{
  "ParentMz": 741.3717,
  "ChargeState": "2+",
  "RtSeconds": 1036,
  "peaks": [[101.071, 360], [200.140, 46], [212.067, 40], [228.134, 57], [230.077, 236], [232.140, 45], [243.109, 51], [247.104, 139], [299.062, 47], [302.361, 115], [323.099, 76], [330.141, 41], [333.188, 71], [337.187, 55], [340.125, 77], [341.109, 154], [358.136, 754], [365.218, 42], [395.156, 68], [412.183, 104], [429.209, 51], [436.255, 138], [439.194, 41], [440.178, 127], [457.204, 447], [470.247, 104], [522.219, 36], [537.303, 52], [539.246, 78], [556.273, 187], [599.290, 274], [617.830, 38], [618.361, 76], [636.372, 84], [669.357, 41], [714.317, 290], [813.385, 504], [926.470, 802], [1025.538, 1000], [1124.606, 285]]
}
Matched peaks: 232.140 (y2 +GR), 333.188 (y3 +T), 470.247 (y4 +H), 599.290 (y5 +E), 714.317 (y6 +D), 813.385 (y7 +V), 926.470 (y8 +I), 1025.538 (y9 +V), 1124.606 (y10 +V), 230.077 (b2 +DN), 358.136 (b3 +Q), 457.204 (b4 +V), 556.273 (b5 +V), 669.357 (b6 +I), 617.830 (y11-H2O++), 212.067 (b2-H2O), 340.125 (b3-H2O), 341.109 (b3-NH3), 439.194 (b4-H2O), 440.178 (b4-NH3), 539.246 (b5-NH3), 330.141 (a3), 429.209 (a4), 200.140 (int. QV-CO), 228.134 (int. QV), 243.109 (int. NQ), 101.071 (imm Q)
Match: DNQVVIVDEHTGR
Confidence: firm
Close rivals: n/a
Chemical formula: C61H100N20O23; Calculated monoisotopic mass: 1480.7270 Da; Share of listed intensity explained: 86%; Cleavages seen: 10 of 12; Source protein: Protein translocase subunit SecA (secA, Q5ZVH7); Measured neutral mass: 1480.729 Da; Residues the ladder does not order: D1-N2, G12-R13

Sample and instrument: The biological source of the sample is Legionella pneumophila. The study asks how transmembrane-domain effectors of Legionella pneumophila are secreted by the type IVb (Dot/Icm) secretion system. Bacterial crude membranes were separated on a sucrose density gradient into 12 fractions, and fractions were analysed by in-gel digestion and LC-MS/MS to profile effector localisation. Some inner membrane samples were urea-extracted before analysis. Protease: trypsin. Spectra from Q Exactive, fragmentation method HCD.